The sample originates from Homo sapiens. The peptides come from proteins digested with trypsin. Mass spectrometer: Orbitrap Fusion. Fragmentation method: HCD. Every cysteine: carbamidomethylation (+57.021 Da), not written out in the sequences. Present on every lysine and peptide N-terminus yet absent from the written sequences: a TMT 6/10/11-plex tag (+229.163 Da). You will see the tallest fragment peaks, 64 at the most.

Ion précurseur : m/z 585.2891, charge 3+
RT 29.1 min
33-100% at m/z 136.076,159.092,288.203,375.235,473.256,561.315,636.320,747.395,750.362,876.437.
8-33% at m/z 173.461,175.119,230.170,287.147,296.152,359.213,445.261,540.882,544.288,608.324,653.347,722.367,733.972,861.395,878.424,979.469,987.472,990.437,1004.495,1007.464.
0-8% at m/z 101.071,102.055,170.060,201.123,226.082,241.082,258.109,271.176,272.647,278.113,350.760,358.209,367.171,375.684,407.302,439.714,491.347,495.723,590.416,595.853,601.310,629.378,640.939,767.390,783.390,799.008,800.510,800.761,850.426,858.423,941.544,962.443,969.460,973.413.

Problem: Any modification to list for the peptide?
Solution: The answer is no.

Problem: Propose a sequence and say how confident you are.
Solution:
1. ENYNQEWWSLR (near certain, 99%)

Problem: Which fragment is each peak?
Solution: 747.40 -> y5, 473.26 -> b2, 561.32 -> y4, 159.09 -> imm(W), 136.08 -> imm(Y), 636.32 -> b3, 750.36 -> b4, 288.20 -> y2, 375.24 -> y3, 876.44 -> y6, 1007.46 -> b6, 175.12 -> y1, 608.32 -> a3, 878.42 -> b5, 359.21 -> b1, 990.44 -> b6-NH3, 1004.50 -> y7, 544.29 -> y4-NH3, 230.17 -> cleaved tag, 979.47 -> a6, 987.47 -> y7-NH3, 722.37 -> a4, 445.26 -> a2, 861.40 -> b5-NH3, 858.42 -> y6-H2O, 101.07 -> imm(Q), 102.06 -> imm(E), 850.43 -> a5, 271.18 -> y2-NH3, 272.65 -> y4-NH3++, 358.21 -> y3-NH3, 201.12 -> internal SL, 258.11 -> internal QE, 278.11 -> internal NY

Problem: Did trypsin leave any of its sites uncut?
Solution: Zero.

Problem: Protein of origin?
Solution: Angiotensin-converting enzyme (ACE, P12821), residues 1084 to 1094.